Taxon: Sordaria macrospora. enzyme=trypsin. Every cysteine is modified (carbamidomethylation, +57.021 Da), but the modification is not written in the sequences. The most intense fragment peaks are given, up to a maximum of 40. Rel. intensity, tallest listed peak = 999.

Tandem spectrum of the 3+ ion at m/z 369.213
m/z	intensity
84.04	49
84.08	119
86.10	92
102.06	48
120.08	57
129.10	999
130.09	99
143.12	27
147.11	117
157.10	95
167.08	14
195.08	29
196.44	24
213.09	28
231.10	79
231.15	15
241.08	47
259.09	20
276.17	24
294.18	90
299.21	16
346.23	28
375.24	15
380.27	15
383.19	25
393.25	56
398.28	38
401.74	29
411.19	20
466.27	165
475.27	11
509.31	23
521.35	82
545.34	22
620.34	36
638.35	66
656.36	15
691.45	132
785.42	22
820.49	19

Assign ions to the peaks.
147.11 [y1 +K] | 294.18 [y2 +F] | 393.25 [y3 +V] | 521.35 [y4 +K] | 691.45 [y6 +GL] | 346.23 [y6²⁺] | 820.49 [y7 +E] | 475.27 [y8²⁺ +E] | 157.10 [b2 +GV] | 130.09 [y1-NH3] | 276.17 [y2-H2O] | 375.24 [y3-H2O] | 401.74 [y7-H2O²⁺] | 466.27 [y8-H2O²⁺] | 129.10 [a2] | 231.10 [EE-CO internal] | 241.08 [EE-H2O internal] | 259.09 [EE internal] | 299.21 [GLK internal] | 398.28 [GLKV internal] | 84.04 [imm. E-H2O] | 84.08 [imm. K-NH3] | 86.10 [imm. L/I] | 102.06 [imm. E] | 120.08 [imm. F]

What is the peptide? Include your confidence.
GVEEGLKVFK
Chance of being right: 99%